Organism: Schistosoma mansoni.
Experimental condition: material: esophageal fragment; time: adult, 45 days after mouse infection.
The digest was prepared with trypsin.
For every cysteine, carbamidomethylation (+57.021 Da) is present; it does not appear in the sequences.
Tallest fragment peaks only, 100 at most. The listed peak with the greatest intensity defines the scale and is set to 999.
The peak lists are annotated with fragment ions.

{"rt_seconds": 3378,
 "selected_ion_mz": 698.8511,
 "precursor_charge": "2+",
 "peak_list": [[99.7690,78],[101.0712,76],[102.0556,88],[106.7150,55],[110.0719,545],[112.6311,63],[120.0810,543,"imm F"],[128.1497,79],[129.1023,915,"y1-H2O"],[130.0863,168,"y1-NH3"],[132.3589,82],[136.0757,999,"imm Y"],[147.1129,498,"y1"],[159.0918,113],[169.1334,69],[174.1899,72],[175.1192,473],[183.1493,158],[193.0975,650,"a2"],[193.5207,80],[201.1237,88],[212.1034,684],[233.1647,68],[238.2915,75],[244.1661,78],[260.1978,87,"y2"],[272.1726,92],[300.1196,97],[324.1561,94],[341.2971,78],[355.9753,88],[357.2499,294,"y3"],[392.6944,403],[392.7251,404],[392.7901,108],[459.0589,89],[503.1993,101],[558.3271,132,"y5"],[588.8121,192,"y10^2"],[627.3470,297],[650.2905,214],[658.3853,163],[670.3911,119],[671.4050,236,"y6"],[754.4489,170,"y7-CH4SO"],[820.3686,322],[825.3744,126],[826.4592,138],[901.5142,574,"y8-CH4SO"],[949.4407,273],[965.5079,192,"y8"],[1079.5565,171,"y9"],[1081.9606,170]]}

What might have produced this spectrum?
GYPNFM[+15.9949]LSNPLK
How sure: 0.99